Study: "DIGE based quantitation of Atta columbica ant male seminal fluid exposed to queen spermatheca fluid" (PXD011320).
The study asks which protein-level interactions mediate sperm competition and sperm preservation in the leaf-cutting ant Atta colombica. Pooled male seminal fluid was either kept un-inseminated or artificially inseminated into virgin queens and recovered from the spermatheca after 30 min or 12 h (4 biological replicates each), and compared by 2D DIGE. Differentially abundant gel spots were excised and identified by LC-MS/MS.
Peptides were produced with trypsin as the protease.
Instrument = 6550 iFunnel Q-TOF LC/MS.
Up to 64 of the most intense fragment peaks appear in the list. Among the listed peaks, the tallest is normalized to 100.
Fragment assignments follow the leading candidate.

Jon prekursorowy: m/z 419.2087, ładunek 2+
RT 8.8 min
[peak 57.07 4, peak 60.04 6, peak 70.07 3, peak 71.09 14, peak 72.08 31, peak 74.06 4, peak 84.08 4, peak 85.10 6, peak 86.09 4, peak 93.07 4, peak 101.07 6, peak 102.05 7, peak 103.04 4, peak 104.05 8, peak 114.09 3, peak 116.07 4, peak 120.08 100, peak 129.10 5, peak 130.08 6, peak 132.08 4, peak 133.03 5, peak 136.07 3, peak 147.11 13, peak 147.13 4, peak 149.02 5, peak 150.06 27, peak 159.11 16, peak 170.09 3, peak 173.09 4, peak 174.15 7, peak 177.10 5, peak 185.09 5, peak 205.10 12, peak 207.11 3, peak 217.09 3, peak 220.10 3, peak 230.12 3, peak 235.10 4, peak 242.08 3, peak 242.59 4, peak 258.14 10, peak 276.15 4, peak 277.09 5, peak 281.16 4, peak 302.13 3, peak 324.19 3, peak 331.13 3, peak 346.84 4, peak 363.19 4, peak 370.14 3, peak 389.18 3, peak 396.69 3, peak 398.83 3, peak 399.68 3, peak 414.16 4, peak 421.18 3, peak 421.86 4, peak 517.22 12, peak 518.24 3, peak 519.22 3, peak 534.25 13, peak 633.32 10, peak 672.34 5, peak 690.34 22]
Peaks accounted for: y1 +K (147.11) | y2 +E (276.15) | y3 +S (363.19) | y5 +NG (534.25) | y6 +V (633.32) | y7 +G (690.34) | b2 +FG (205.10) | y1-NH3 (130.08) | y2-H2O (258.14) | y5-NH3 (517.22) | y7-H2O (672.34) | a2 (177.10) | immonium S (60.04) | immonium V (72.08) | immonium K-NH3 (84.08) | immonium E (102.05) | immonium F (120.08)
Best hit: FGVNGSEK
Confidence: 0.99
Mods: none
Molecular formula: C36H56N10O13
Calculated mass: 836.4028 Da
Precursor mass error: +0.0 ppm
Bond coverage: 6 of 7
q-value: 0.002
Measured neutral mass: 836.403 Da
Residues the ladder does not order: N4-G5